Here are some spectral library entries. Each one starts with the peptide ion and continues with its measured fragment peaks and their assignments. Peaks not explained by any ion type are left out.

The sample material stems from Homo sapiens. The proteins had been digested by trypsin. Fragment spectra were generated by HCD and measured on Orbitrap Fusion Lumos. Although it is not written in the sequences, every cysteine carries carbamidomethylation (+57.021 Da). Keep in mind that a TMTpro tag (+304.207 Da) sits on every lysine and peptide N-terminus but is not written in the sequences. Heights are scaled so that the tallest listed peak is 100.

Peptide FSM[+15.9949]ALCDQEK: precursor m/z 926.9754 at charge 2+
305.21=8% <cleaved tag>
424.29=9% <a1>
451.32=15% <y1>
452.28=14% <b1>
511.32=4% <a2>
539.31=11% <b2>
580.36=6% <y2>
622.35=4% <b3-CH4SO>
686.35=4% <b3>
691.39=3% <y3-NH3>
693.39=4% <b4-CH4SO>
708.42=15% <y3>
757.39=5% <b4>
806.47=6% <b5-CH4SO>
823.45=7% <y4>
870.47=5% <b5>
894.98=100% <parent-CH4SO(2+)>
966.50=4% <b6-CH4SO>
983.48=15% <y5>
1081.53=18% <b7-CH4SO>
1096.56=8% <y6>
1145.53=7% <b7>
1167.60=6% <y7>
1209.59=5% <b8-CH4SO>
1250.64=5% <y8-CH4SO>
1273.59=2% <b8>
1337.67=8% <y9-CH4SO>
1338.64=7% <b9-CH4SO>
1401.66=5% <y9>
1402.63=4% <b9>
Est. probability: 99%